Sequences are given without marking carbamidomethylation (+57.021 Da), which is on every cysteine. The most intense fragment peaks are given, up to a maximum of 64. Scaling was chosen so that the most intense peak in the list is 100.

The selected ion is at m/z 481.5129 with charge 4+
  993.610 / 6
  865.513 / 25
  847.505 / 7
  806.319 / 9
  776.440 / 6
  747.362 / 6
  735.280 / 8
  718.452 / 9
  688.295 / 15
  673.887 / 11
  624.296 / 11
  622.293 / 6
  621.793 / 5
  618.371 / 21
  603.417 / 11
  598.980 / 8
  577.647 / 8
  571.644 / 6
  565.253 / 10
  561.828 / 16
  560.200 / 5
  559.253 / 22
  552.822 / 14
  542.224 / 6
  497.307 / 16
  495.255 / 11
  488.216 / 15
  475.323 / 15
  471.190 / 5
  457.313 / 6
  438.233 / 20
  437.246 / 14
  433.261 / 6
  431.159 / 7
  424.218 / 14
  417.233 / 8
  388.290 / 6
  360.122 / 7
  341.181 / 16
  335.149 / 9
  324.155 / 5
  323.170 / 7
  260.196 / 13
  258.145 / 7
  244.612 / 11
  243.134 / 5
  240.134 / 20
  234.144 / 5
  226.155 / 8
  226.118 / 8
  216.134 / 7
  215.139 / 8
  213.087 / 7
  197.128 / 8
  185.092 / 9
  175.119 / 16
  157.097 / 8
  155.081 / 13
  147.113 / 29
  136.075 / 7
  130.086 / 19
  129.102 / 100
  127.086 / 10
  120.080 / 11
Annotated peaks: 129.10 is y1-H2O; 147.11 is y1; 865.51 is y7; 559.25 is b5; 618.37 is y10(2+); 240.13 is internal EK-H2O; 130.09 is y1-NH3; 497.31 is y8(2+); 341.18 is b3; 561.83 is y9(2+); 688.30 is b6; 475.32 is y4; 488.22 is b4; 552.82 is y9-H2O(2+); 424.22 is b4-CH4SO; 260.20 is y2; 120.08 is F immonium; 673.89 is y11-H2O(2+); 244.61 is b4(2+); 624.30 is b6-CH4SO; 495.26 is b5-CH4SO; 603.42 is y5; 185.09 is internal PD-CO; 215.14 is internal EI-CO; 598.98 is y15(3+); 226.16 is b2; 360.12 is internal PDM(+15.99); 431.16 is internal PDM(+15.99)A; 213.09 is internal PD; 216.13 is internal KS; 323.17 is b3-H2O; 847.51 is y7-H2O; 258.15 is internal EK; 993.61 is y8; 433.26 is y7(2+); 457.31 is y4-H2O; 388.29 is y3; 542.22 is b5-NH3; 560.20 is internal PDM(+15.99)AE; 243.13 is internal EI; 471.19 is b4-NH3; 324.16 is b3-NH3
Putative peptide: KPDM(+15.99)AEIEKFDKSKLK
Confidence: 0.99
Modified residues: oxidation on M4 | Formula: C85H143N21O27S | Theoretical neutral mass: 1922.0183 Da | Bond coverage: 14 of 15 | Source protein: Thymosin beta-4 (TMSB4X, P62328) | Residues the ladder does not order: F10-D11

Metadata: Organism of origin: Homo sapiens. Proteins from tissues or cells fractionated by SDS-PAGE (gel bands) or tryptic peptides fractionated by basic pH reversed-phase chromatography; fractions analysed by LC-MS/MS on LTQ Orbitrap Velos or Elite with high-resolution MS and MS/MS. Recorded for this sample: clinical group: histologically normal; time: fetal; material: heart; extract: basic reversed-phase peptide fractionation; method: basic reversed-phase fractionation, LTQ Orbitrap Elite; fraction: 23. Ions fragmented via HCD.